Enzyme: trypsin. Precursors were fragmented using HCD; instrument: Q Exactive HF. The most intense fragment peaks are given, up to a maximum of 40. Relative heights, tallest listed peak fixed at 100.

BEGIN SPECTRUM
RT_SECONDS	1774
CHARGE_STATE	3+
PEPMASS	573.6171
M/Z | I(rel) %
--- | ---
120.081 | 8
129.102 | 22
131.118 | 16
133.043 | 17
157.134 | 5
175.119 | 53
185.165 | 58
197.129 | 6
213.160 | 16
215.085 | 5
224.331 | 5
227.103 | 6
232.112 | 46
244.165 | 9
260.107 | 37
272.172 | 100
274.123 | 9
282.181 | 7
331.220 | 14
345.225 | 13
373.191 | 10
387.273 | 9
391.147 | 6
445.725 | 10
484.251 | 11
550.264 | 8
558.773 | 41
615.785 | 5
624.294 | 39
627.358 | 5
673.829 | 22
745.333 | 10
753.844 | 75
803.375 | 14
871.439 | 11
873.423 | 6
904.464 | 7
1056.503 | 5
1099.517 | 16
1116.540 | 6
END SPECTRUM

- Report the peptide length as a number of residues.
  14 residues in total.

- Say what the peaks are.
  133.043 (imm. C(cam)) | 175.119 (y1) | 185.165 (a2) | 213.160 (b2) | 227.103 (int(PE)) | 232.112 (int(VC[Carbamidomethyl]-CO)) | 260.107 (int(VC[Carbamidomethyl])) | 331.220 (y2) | 373.191 (b3) | 391.147 (int(C[Carbamidomethyl]VM)) | 445.725 (y7++) | 550.264 (y9-NH3++) | 558.773 (y9++) | 615.785 (y10-NH3++) | 624.294 (y10++) | 673.829 (y11++) | 745.333 (y12-NH3++) | 753.844 (y12++) | 803.375 (y13++) | 873.423 (y7-NH3) | 1099.517 (y9-NH3) | 1116.540 (y9)

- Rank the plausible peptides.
  IVC[Carbamidomethyl]VMPENTSQERR
Probability: 0.99